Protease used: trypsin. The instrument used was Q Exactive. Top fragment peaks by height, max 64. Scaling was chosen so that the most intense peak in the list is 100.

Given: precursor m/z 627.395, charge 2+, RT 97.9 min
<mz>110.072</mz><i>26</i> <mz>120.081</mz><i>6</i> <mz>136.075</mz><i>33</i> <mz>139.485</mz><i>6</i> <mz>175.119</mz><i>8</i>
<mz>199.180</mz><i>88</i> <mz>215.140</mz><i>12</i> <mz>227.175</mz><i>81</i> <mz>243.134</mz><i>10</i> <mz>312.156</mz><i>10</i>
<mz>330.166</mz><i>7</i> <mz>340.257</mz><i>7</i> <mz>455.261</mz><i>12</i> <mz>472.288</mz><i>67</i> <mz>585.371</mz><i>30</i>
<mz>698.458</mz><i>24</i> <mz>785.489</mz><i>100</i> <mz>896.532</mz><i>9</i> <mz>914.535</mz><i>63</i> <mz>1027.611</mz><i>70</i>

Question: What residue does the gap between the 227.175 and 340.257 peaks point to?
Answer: Observed 113.082, residue mass 113.084, matched to leucine or isoleucine (L/I).

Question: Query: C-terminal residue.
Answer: R (arginine).

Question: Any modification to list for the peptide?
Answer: No modifications to list.

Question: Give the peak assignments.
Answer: 175.12: y1 +R; 472.29: y4 +PSI; 585.37: y5 +I; 698.46: y6 +I; 785.49: y7 +S; 914.54: y8 +E; 1027.61: y9 +L; 227.18: b2 +LL; 340.26: b3 +L; 455.26: y4-NH3; 896.53: y8-H2O; 199.18: a2; 215.14: int LE-CO; 243.13: int LE; 312.16: int LES-H2O; 330.17: int LES

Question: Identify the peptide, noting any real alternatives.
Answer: LLLESIIPSIR (99%)